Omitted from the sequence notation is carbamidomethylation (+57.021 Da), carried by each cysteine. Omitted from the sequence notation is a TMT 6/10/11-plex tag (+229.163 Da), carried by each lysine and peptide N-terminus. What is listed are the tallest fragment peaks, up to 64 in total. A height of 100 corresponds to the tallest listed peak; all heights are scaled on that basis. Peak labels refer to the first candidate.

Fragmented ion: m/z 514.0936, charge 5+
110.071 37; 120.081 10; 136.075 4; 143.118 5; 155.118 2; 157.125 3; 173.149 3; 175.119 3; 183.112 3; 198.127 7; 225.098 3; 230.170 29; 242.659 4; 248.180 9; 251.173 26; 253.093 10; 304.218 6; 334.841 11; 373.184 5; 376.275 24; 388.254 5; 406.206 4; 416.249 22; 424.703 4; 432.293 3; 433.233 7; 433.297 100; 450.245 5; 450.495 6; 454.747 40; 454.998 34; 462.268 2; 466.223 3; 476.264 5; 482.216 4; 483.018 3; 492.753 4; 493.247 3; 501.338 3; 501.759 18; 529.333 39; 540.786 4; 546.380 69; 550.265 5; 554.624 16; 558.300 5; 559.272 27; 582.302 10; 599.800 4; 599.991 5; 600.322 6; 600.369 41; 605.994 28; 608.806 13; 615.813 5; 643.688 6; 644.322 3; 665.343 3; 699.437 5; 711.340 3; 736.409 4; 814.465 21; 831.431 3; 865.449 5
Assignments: 376.28 is y1, 433.30 is y2, 546.38 is y3, 416.25 is b1, 529.33 is b2, 600.37 is b3, 699.44 is b4, 814.47 is b5, 476.26 is b6²⁺, 540.79 is b7²⁺, 831.43 is b12²⁺, 554.62 is b12³⁺, 388.25 is a1, 501.34 is a2, 225.10 is int. DH-CO, 253.09 is int. DH, 110.07 is imm(H), 230.17 is tag ion
Peptide: WLAVDHENVRPDM[+15.9949]VLLGK - 90%
Chemical formula: C110[13C]8H190N28[15N]2O31S
Theoretical neutral mass: 2565.4143 Da
Share of listed intensity explained: 54%
Backbone bonds with an ion: 11 of 17
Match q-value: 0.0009
Taxon: Mus musculus
Precursor neutral mass: 2565.432 Da
Residues whose order the peaks leave open: N8-D12, M13-L15

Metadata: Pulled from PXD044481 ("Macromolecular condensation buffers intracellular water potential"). Organism of origin: Mus musculus. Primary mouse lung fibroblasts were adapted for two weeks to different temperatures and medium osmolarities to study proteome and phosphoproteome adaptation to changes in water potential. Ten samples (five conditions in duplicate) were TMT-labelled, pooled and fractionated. The sample: material: primary lung fibroblasts; tmt channels: control, hypoosmotic, hyperosmotic, low temperature, high temperature (duplicates) mixed in one run. Proteins were proteolysed with trypsin. Fragmentation by HCD; spectra measured on Q Exactive.